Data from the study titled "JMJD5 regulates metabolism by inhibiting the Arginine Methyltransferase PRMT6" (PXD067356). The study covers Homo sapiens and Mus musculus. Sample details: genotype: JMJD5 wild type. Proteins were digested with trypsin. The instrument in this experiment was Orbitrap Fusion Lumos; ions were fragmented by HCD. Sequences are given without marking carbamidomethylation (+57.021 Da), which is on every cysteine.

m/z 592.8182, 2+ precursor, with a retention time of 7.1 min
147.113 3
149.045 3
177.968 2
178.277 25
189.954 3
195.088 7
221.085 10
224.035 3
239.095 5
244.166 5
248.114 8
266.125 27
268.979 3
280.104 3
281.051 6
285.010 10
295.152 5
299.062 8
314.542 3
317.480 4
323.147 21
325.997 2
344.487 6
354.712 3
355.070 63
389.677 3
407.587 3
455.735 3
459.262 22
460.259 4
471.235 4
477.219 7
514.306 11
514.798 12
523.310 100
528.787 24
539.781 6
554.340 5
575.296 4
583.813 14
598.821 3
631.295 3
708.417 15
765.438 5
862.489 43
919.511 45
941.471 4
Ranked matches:
1. AGHGPGPGPGRPK - 0.99
Chemical formula: C51H81N19O14 | Error: +0.7 ppm | Share of listed intensity explained: 44% | Cleavages seen: 8 of 12 | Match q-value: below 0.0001 | Species: Homo sapiens | Residues whose order the peaks leave open: A1-G2, P7-G8, P9-R11
Assigned peaks:
| m/z | ion |
|---|---|
| 147.113 | y1 |
| 195.088 | int GH |
| 244.166 | y2 |
| 248.114 | b3-H2O |
| 266.125 | b3 |
| 295.152 | a4 |
| 323.147 | b4 |
| 354.712 | y7++ |
| 460.259 | y10++ |
| 471.235 | b11++ |
| 477.219 | b6 |
| 528.787 | y11++ |
| 554.340 | y5 |
| 583.813 | parent-H2O++ |
| 631.295 | b8 |
| 708.417 | y7 |
| 765.438 | y8 |
| 862.489 | y9 |
| 919.511 | y10 |
| 941.471 | b11 |